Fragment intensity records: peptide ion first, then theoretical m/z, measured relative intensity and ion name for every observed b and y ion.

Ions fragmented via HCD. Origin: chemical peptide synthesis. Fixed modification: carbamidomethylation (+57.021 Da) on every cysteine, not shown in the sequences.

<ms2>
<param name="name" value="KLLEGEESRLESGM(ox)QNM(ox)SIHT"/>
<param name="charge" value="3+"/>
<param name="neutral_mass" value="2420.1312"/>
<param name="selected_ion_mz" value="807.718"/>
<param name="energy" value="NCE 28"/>
<mz>242.186 257.124 355.270 370.208 457.241 484.313 521.780 541.334 604.276 642.843 670.377 686.359 714.870 718.319 768.351 788.388 799.420 811.867 846.377 852.417 876.388 909.439 940.909 969.420 982.956 1026.472 1033.941 1083.014 1090.483 1137.466 1147.025 1284.679</mz>
<h>24 100 20 8 8 14 3 2 5 9 5 5 3 5 33 6 9 11 2 6 6 9 2 30 5 18 24 21 45 3 20 2</h>
<annotation>"b2" "y2" "b3" "y3" "y4" "b4" "b9(2+)" "b5" "y5" "b11(2+)" "b6" "b12(2+)" "b13(2+)" "y6" "y13(2+)" "b14(2+)" "b7" "y14(2+)" "y7" "b15(2+)" "y15(2+)" "b16(2+)" "y16(2+)" "y17(2+)" "b17(2+)" "b18(2+)" "y18(2+)" "b19(2+)" "y19(2+)" "y10" "y20(2+)" "b11"</annotation>
</ms2>

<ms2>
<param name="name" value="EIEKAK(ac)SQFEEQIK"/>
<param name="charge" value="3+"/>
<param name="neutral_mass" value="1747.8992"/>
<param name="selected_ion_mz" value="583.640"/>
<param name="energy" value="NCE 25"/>
<mz>147.113 243.134 260.197 388.255 397.208 461.237 478.756 504.753 517.298 552.290 589.806 616.812 625.325 646.341 689.372 741.414 753.894 793.409 810.436 828.446 921.468 956.505 1008.500 1249.642</mz>
<h>11 7 4 4 18 8 2 9 24 2 5 2 4 62 24 5 79 100 20 3 16 4 18 1</h>
<annotation>"y1" "b2" "y2" "y3" "y6(2+)" "y7(2+)" "b8(2+)" "y8(2+)" "y4" "b9(2+)" "y9(2+)" "b10(2+)" "y10(2+)" "y5" "y11(2+)" "b6" "y12(2+)" "y6" "y13(2+)" "b7" "y7" "b8" "y8" "y10"</annotation>
</ms2>

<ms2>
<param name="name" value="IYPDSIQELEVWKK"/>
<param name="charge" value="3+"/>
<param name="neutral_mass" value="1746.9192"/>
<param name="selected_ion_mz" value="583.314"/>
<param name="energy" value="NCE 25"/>
<mz>147.113 275.208 277.155 461.287 560.355 630.353 687.867 689.398 736.393 802.482 817.925 931.525 1059.583</mz>
<h>1 1 12 2 1 4 3 2 100 1 5 2 2</h>
<annotation>"y1" "y2" "b2" "y3" "y4" "y10(2+)" "y11(2+)" "y5" "y12(2+)" "y6" "y13(2+)" "y7" "y8"</annotation>
</ms2>